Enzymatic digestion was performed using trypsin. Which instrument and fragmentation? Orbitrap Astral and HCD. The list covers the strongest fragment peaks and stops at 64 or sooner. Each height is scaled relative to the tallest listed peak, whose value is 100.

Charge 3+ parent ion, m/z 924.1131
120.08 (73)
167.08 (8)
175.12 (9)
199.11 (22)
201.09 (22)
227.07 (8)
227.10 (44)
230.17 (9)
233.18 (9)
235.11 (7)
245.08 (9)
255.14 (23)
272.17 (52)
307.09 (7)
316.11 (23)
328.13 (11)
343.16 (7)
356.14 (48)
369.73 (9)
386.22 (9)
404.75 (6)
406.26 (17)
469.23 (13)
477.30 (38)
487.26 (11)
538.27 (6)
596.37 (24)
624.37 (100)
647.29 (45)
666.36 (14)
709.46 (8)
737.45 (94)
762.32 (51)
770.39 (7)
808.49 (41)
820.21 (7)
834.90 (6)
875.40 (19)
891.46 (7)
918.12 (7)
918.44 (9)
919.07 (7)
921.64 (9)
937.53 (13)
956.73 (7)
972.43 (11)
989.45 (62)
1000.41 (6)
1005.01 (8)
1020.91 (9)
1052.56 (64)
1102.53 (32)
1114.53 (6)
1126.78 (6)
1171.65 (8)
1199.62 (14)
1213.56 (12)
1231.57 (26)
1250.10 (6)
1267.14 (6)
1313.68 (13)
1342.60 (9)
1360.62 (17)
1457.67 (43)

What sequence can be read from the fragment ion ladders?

The precursor's neutral mass is 2769.317 Da, given m/z 924.1131 and charge 3+.

y series | from C-terminus | start H2O + H+ (19.018):
y1 175.12: +156.10 = R
y2 272.17: +97.05 = P
y3 386.22: +114.05 = N
y4 487.26: +101.04 = T
y5 647.29: +160.03 = C(+57.02)
y6 762.32: +115.03 = D
y7 875.40: +113.08 = L/I
y8 989.45: +114.05 = N
y9 1102.53: +113.08 = L/I
y10 1231.57: +129.04 = E
y11 1360.62: +129.05 = E
y12 1457.67: +97.05 = P
What is left from the last y ion to MH+: 1312.65 = residues not identified by this step

The b ions, taken from the N-terminus, build up from a proton (1.007):
b1 406.26: +405.25 = T with the terminal +304.21
b2 477.30: +71.04 = A
b3 624.37: +147.07 = F
b4 737.45: +113.08 = L/I
b5 808.49: +71.04 = A
b6 937.53: +129.04 = E
b7 1052.56: +115.03 = D
b8 1199.62: +147.06 = F
b9 1313.68: +114.06 = N

The spectrum matches (tmtpro)-TAFLAEDFNPEEINLDC(cam)TNPR, whose calculated mass is 2769.324 Da. Telling L from I takes more than these masses.

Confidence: 99%
Interpreted peaks: 120.08 is Imm-F | 175.12 is y1 | 199.11 is internal PE-CO | 201.09 is internal AE | 227.10 is internal PE | 255.14 is y2-NH3 | 272.17 is y2 | 316.11 is internal AED | 343.16 is internal NLD | 356.14 is internal PEE | 386.22 is y3 | 406.26 is b1 | 469.23 is internal PEEI | 477.30 is b2 | 487.26 is y4 | 596.37 is a3 | 624.37 is b3 | 647.29 is y5 | 737.45 is b4 | 762.32 is y6 | 808.49 is b5 | 875.40 is y7 | 918.12 is parent-H2O³⁺ | 918.44 is parent-NH3³⁺ | 937.53 is b6 | 989.45 is y8 | 1052.56 is b7 | 1102.53 is y9 | 1199.62 is b8 | 1213.56 is y10-H2O | 1231.57 is y10 | 1313.68 is b9 | 1342.60 is y11-H2O | 1360.62 is y11 | 1457.67 is y12